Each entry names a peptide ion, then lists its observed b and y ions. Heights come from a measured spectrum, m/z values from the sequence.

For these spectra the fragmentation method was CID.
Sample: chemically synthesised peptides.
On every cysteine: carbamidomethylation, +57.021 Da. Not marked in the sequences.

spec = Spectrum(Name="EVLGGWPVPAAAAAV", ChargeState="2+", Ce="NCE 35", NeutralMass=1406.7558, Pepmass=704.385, peaks=[(342.202, 4, "b3"), (402.235, 4, "y5"), (456.245, 12, "b5"), (570.325, 100, "y7"), (642.325, 75, "b6"), (669.393, 8, "y8"), (766.446, 67, "y9"), (838.446, 100, "b8"), (952.525, 8, "y10"), (1006.536, 12, "b10"), (1066.568, 12, "y12"), (1077.573, 17, "b11"), (1148.610, 21, "b12"), (1219.647, 38, "b13"), (1290.684, 8, "b14")])

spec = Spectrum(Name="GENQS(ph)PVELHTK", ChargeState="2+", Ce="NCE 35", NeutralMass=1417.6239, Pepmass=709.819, peaks=[(248.160, 9, "y2"), (301.114, 4, "b3"), (363.711, 1, "y6^2"), (385.219, 19, "y3"), (412.237, 5, "y7^2"), (429.173, 8, "b4"), (498.303, 77, "y4"), (559.766, 7, "y9^2"), (586.243, 2, "b10^2"), (596.171, 7, "b5"), (616.787, 45, "y10^2"), (627.346, 31, "y5"), (636.766, 5, "b11^2"), (681.308, 20, "y11^2"), (693.224, 11, "b6"), (726.414, 4, "y6"), (792.292, 6, "b7"), (823.467, 100, "y7"), (921.335, 8, "b8"), (990.466, 22, "y8"), (1034.419, 7, "b9"), (1171.478, 8, "b10"), (1272.526, 5, "b11")])

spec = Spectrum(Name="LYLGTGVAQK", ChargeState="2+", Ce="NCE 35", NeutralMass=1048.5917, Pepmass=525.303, peaks=[(275.171, 2, "y2"), (277.155, 48, "b2"), (346.208, 8, "y3"), (387.229, 14, "y8^2"), (390.239, 17, "b3"), (445.277, 10, "y4"), (447.260, 5, "b4"), (468.761, 9, "y9^2"), (502.298, 17, "y5"), (548.308, 5, "b5"), (603.346, 11, "y6"), (605.329, 4, "b6"), (660.367, 50, "y7"), (704.398, 5, "b7"), (773.452, 100, "y8"), (775.435, 4, "b8"), (903.493, 6, "b9"), (936.515, 3, "y9")])

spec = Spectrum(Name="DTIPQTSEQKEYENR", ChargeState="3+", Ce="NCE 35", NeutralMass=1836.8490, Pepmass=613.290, peaks=[(217.082, 2, "b2"), (330.166, 3, "b3"), (754.852, 100, "y12^2"), (811.394, 8, "y13^2")])

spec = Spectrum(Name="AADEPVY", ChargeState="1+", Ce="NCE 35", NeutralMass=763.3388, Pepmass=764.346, peaks=[(258.108, 4, "b3"), (281.150, 3, "y2"), (378.202, 100, "y3"), (387.151, 6, "b4"), (484.204, 5, "b5"), (507.245, 16, "y4"), (583.272, 71, "b6"), (622.272, 5, "y5")])

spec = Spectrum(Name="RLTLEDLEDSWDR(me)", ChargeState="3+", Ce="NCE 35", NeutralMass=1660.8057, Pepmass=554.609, peaks=[(186.124, 1, "b3^2"), (189.135, 16, "y1"), (242.666, 9, "b4^2"), (245.624, 6, "y3^2"), (270.192, 4, "b2"), (289.140, 7, "y4^2"), (304.162, 30, "y2"), (307.187, 5, "b5^2"), (346.654, 15, "y5^2"), (364.701, 13, "b6^2"), (371.240, 8, "b3"), (411.175, 28, "y6^2"), (421.243, 79, "b7^2"), (467.717, 20, "y7^2"), (484.324, 11, "b4"), (485.764, 100, "b8^2"), (490.241, 61, "y3"), (525.230, 18, "y8^2"), (543.277, 97, "b9^2"), (577.273, 45, "y4"), (586.793, 59, "b10^2"), (589.752, 3, "y9^2"), (613.367, 17, "b5"), (646.294, 6, "y10^2"), (679.833, 17, "b11^2"), (692.300, 99, "y5"), (696.818, 5, "y11^2"), (728.394, 53, "b6"), (737.346, 19, "b12^2"), (753.360, 2, "y12^2"), (821.342, 38, "y6"), (841.478, 35, "b7"), (934.427, 1, "y7"), (970.520, 14, "b8"), (1049.453, 1, "y8"), (1085.547, 2, "b9"), (1172.579, 2, "b10")])

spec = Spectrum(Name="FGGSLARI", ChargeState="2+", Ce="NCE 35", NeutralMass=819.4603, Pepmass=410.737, peaks=[(132.102, 7, "y1"), (205.097, 51, "b2"), (262.119, 15, "b3"), (288.203, 13, "y2"), (308.692, 2, "y6^2"), (337.203, 2, "y7^2"), (345.190, 29, "b7^2"), (349.151, 18, "b4"), (359.240, 66, "y3"), (462.235, 18, "b5"), (472.324, 53, "y4"), (533.272, 3, "b6"), (559.356, 22, "y5"), (616.378, 100, "y6"), (673.399, 55, "y7"), (689.373, 11, "b7")])

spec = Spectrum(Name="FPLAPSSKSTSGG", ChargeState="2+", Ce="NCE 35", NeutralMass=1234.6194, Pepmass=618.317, peaks=[(245.128, 5, "b2"), (358.213, 8, "b3"), (404.196, 10, "y9^2"), (429.250, 31, "b4"), (439.714, 2, "y10^2"), (496.256, 1, "y11^2"), (508.774, 1, "b10^2"), (526.302, 3, "b5"), (536.267, 3, "y6"), (544.783, 20, "y12^2"), (552.290, 2, "b11^2"), (580.801, 5, "b12^2"), (700.366, 1, "b7"), (710.332, 3, "y8"), (807.384, 100, "y9"), (828.461, 2, "b8"), (878.421, 20, "y10"), (915.493, 1, "b9"), (991.505, 13, "y11"), (1016.541, 2, "b10")])